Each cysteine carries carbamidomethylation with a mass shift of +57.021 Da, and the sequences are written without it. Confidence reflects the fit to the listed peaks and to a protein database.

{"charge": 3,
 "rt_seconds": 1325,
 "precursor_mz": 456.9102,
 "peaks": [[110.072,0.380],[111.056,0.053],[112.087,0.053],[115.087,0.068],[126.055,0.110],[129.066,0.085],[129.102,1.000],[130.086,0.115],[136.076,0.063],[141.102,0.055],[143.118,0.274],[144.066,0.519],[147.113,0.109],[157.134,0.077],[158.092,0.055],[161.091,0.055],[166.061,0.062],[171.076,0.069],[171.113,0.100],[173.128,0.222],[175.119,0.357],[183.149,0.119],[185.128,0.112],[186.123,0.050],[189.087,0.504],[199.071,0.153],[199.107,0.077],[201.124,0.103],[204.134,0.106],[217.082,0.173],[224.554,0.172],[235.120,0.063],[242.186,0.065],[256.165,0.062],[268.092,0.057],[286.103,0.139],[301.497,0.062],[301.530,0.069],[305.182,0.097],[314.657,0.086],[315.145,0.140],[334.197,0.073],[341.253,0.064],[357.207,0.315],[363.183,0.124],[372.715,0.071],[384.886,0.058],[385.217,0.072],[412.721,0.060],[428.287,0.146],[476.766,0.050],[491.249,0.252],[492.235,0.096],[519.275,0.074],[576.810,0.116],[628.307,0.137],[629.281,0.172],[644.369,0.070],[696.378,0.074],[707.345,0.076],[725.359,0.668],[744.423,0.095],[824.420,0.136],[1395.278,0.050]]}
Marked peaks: 147.11 = y1; 204.13 = y2; 305.18 = y3; 491.25 = y5; 628.31 = y6; 314.66 = y6++; 725.36 = y7; 363.18 = y7++; 824.42 = y8; 412.72 = y8++; 476.77 = y9++; 384.89 = y11+++; 217.08 = b2; 644.37 = b6; 129.10 = y1-H2O; 130.09 = y1-NH3; 186.12 = y2-H2O; 707.35 = y7-H2O; 199.07 = b2-H2O; 286.10 = b3-H2O; 189.09 = a2; 341.25 = internal-LKV; 428.29 = internal-SLKV; 110.07 = imm H; 385.22 = y11+++ M+1
Rank 1: DTSLKVPHGETGK
Confidence: near certain, 99%
Theoretical neutral mass: 1367.7045 Da
Matched intensity: 52%
Cleavages seen: 9 of 12
Protein match: DNA-directed RNA polymerase subunit beta (rpoB, A0ABY6IC83)
Measured neutral mass: 1367.709 Da
Residues the ladder does not order: D1-T2, S3-L4, G9-E10

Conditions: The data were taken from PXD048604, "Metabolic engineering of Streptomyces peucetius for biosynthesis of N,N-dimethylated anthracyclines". The biological material was derived from Streptomyces peucetius subsp. caesius. Peptides were produced with trypsin as the protease. For these measurements the instrument was Q Exactive HF and fragmentation was done by HCD.